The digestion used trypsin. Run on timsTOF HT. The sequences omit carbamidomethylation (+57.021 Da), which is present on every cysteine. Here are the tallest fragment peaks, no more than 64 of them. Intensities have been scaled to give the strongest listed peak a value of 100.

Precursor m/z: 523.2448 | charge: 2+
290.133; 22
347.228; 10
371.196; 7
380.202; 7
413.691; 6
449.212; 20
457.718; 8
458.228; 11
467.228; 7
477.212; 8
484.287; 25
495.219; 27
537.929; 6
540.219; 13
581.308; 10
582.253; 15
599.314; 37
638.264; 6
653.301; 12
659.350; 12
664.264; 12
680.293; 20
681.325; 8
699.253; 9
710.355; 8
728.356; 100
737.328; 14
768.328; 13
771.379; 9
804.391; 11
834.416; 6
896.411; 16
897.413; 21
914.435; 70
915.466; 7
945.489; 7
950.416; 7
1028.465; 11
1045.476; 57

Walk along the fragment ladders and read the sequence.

The 2+ precursor ion, m/z 523.2448, has neutral mass 1044.475 Da.

In the y series, reading runs from the C-terminus and begins at water plus a proton (19.018):
y ion 347.228: +328.210 = residues left unassigned
y ion 484.287: +137.059 = H
y ion 599.314: +115.027 = D
y ion 728.356: +129.042 = E
y ion 914.435: +186.079 = W
Taking the last y ion from MH+ leaves 131.05 = M

Putting the steps together: MWEDH<gap 328.210>. This is not a full sequence.

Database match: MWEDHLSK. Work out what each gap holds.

328.210 Da is LSK, whose residues add up to 328.211.
The whole peptide comes to 1044.470 Da, against 1044.475 measured.

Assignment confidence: 0.99
Annotation: a2+ = 290.133, y3+ = 347.228, y7-NH3++ = 449.212, y7++ = 457.718, y4+ = 484.287, internal-EDHL = 495.219, y5-H2O+ = 581.308, y5+ = 599.314, b5+ = 699.253, y6+ = 728.356, y7-NH3+ = 897.413, y7+ = 914.435, precursor+ = 1045.476